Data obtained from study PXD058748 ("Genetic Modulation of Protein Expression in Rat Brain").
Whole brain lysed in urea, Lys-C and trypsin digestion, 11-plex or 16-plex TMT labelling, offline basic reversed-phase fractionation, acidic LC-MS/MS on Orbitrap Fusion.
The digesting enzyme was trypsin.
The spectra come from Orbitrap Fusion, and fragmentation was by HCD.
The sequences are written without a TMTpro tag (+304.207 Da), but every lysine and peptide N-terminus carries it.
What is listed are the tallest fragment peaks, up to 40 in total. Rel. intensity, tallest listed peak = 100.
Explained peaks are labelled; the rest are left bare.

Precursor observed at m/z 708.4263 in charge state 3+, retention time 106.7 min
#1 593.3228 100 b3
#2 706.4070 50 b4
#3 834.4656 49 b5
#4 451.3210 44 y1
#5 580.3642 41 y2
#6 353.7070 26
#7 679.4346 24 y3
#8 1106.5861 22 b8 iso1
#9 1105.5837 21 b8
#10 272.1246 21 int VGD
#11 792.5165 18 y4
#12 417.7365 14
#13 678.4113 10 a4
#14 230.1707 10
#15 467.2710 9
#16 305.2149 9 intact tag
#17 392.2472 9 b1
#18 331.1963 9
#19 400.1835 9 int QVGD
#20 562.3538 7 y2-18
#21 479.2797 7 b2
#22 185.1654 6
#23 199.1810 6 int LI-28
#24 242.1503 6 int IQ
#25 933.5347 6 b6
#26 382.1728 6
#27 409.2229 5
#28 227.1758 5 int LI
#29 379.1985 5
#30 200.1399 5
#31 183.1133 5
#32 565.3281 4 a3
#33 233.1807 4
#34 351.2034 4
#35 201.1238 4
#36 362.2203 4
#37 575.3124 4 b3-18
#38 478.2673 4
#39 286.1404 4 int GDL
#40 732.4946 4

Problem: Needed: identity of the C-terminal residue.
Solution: Lysine, written K.

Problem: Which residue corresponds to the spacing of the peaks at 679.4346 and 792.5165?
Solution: The residue mass of leucine or isoleucine (L/I) is 113.0841, which matches the gap of 113.0819.

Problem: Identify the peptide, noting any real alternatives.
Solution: SSNIQVGDLILVEK
Assignment confidence: confident, 99%
Alternative assignments: none